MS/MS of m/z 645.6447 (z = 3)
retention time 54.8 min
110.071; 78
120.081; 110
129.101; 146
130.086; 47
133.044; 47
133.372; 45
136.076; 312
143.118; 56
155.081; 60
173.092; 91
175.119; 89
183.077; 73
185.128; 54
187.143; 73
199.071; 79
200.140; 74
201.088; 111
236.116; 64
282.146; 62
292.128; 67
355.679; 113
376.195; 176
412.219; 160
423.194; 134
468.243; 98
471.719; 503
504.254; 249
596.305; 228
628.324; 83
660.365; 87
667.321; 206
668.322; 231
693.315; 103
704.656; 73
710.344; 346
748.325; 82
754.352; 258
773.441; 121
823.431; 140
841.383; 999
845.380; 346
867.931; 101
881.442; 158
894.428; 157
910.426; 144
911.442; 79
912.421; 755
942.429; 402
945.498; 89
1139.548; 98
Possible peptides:
1. EAPPSSVQNLASSYQSGGR - 0.99
Mods: none; Calculated monoisotopic mass: 1933.9130 Da; Error: -0.4 ppm; Taxon: Toxoplasma gondii; Measured neutral mass: 1933.912 Da; Stretches of unproven order: E1-A2, P3-V7, S16-G18
Ions assigned:
110.071; 78 "?"
120.081; 110 "?"
129.101; 146 "?"
130.086; 47 "?"
133.044; 47 "?"
133.372; 45 "?"
136.076; 312 "Imm-Y"
143.118; 56 "?"
155.081; 60 "?"
173.092; 91 "a2"
175.119; 89 "y1"
183.077; 73 "b2-H2O"
185.128; 54 "internal LA"
187.143; 73 "?"
199.071; 79 "?"
200.140; 74 "?"
201.088; 111 "b2"
236.116; 64 "?"
282.146; 62 "internal PPS"
292.128; 67 "internal YQ"
355.679; 113 "?"
376.195; 176 "y4"
412.219; 160 "?"
423.194; 134 "?"
468.243; 98 "internal PPSSV"
471.719; 503 "?"
504.254; 249 "y5"
596.305; 228 "internal PPSSVQ"
628.324; 83 "?"
660.365; 87 "?"
667.321; 206 "y6"
668.322; 231 "b7"
693.315; 103 "?"
704.656; 73 "?"
710.344; 346 "?"
748.325; 82 "?"
754.352; 258 "y7"
773.441; 121 "?"
823.431; 140 "?"
841.383; 999 "y8"
845.380; 346 "?"
867.931; 101 "y17++"
881.442; 158 "?"
894.428; 157 "?"
910.426; 144 "b9"
911.442; 79 "?"
912.421; 755 "y9"
942.429; 402 "?"
945.498; 89 "?"
1139.548; 98 "y11"

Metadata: Taxon: Toxoplasma gondii ME49. Sample conditions: strain: ME49; extract: in-gel tryptic digest. Proteolysis: trypsin. The mass spectrometer was Orbitrap Eclipse.